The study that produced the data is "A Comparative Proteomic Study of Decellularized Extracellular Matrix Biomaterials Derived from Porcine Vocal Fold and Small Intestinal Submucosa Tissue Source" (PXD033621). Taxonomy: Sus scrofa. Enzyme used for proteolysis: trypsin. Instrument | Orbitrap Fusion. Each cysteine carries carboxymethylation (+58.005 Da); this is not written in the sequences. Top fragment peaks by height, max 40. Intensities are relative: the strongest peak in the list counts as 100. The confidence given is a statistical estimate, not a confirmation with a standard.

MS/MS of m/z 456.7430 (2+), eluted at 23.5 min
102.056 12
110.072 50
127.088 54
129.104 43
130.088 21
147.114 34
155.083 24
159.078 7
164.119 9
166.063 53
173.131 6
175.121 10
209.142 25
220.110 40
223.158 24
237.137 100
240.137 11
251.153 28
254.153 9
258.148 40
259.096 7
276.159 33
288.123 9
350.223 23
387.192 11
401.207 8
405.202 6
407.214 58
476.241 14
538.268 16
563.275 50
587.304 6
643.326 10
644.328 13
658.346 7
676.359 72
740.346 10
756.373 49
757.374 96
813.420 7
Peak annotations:
102.056 → immonium E
110.072 → immonium H
129.104 → y1-H2O
130.088 → y1-NH3
147.114 → y1
159.078 → internal SA
209.142 → a2
223.158 → internal HL-CO
237.137 → b2
251.153 → internal HL
258.148 → y2-H2O
259.096 → internal EE
276.159 → y2
288.123 → internal SAE
350.223 → b3
387.192 → y3-H2O
401.207 → internal LSAE
405.202 → y3
407.214 → y7 2+
476.241 → y4
563.275 → y5
658.346 → y6-H2O
676.359 → y6
813.420 → y7
Candidate peptides:
1. VHLSAEEK (prob. 99%)
PTMs: none
Elemental formula: C39H65N11O14
Theoretical neutral mass: 911.4712 Da
Mass error: +0.2 ppm
Matched intensity: 62%
Precursor neutral mass: 911.471 Da